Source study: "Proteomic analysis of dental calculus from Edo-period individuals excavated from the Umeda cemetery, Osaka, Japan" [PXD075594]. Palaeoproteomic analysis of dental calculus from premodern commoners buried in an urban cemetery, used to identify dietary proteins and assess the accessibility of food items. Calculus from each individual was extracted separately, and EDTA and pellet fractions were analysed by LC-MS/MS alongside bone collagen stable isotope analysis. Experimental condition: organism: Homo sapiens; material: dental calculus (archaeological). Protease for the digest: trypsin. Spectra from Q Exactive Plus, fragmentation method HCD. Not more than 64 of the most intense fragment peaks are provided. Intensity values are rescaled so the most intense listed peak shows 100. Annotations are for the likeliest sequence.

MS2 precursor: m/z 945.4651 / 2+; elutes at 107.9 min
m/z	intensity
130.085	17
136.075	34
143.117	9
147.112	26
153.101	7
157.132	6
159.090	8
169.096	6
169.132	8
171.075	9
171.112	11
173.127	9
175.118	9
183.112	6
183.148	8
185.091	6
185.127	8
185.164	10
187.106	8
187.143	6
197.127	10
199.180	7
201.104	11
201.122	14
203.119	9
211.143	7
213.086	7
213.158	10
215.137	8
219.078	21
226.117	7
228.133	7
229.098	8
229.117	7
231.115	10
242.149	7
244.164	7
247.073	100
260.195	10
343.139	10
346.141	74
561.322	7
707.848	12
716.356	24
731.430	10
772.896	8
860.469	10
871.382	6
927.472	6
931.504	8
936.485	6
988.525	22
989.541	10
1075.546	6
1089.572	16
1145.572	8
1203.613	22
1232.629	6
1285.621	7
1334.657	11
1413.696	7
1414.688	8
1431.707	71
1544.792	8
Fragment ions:
ion	m/z
y1	147.112
y2	260.195
y5	561.322
y7	731.430
y8	860.469
y9	931.504
y10	988.525
y11	1089.572
y12	1203.613
y13	1334.657
y14	1431.707
y14^2	716.356
y15	1544.792
y15^2	772.896
b2	247.073
b3	346.141
y1-NH3	130.085
y14-H2O	1413.696
y14-NH3	1414.688
y14-NH3^2	707.848
a2	219.078
internal AV-CO	143.117
internal AI-CO	157.132
internal AV	171.112
internal LP-CO	183.148
internal AI	185.127
internal VL-CO	185.164
internal PM-CO	201.104
internal VE-CO	201.122
internal MV-CO	203.119
internal LP	211.143
internal VL	213.158
internal PM	229.098
internal VE	229.117
internal MV	231.115
internal PMN	343.139
Call: DMVLPMNTGAEAVETAIK
Confidence: fairly high
Modified residues: none; Mass error: -6.2 ppm; Matched intensity: 73%; Backbone bonds with an ion: 13 of 17; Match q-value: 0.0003; Measured neutral mass: 1888.916 Da